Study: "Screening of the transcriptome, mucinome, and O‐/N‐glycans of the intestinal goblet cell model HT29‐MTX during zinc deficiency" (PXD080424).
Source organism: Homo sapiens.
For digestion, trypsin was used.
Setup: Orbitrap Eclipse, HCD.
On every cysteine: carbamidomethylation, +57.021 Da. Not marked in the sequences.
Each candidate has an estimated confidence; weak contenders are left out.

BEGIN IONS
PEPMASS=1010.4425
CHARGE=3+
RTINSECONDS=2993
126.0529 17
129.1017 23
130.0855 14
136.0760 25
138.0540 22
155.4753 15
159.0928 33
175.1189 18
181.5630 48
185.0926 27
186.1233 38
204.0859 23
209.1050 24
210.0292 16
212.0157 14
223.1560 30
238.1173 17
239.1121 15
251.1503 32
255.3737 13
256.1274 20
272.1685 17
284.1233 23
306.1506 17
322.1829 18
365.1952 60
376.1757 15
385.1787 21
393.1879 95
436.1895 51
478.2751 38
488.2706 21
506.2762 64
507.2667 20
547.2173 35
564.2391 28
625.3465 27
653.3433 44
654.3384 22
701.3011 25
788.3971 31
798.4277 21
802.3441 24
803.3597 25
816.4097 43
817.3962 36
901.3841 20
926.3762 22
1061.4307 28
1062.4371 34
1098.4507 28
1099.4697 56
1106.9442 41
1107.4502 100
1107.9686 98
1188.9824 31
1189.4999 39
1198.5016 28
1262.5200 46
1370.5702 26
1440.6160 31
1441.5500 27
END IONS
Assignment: SPAHLFYPGETWSDAGN[Deamidated]HCVTHQCEK
Confidence: likely, 70%
Precursor neutral mass: 3028.306 Da
Fragment matches:
- 436.19: y3
- 564.24: y4
- 701.30: y5
- 802.34: y6
- 1061.43: y8
- 1198.50: y9
- 1370.57: y11
- 1107.45: y19²⁺
- 1188.98: y20²⁺
- 1262.52: y21²⁺
- 185.09: b2
- 256.13: b3
- 393.19: b4
- 506.28: b5
- 653.34: b6
- 816.41: b7
- 129.10: y1-H2O
- 130.09: y1-NH3
- 547.22: y4-NH3
- 1098.45: y19-H2O²⁺
- 238.12: b3-H2O
- 488.27: b5-H2O
- 365.20: a4
- 478.28: a5
- 625.35: a6
- 209.11: internal AH
- 223.16: internal HL-CO
- 239.11: internal TH
- 251.15: internal HL
- 284.12: internal PGE
- 136.08: Y immonium
- 159.09: W immonium
- 1062.44: y8 isotope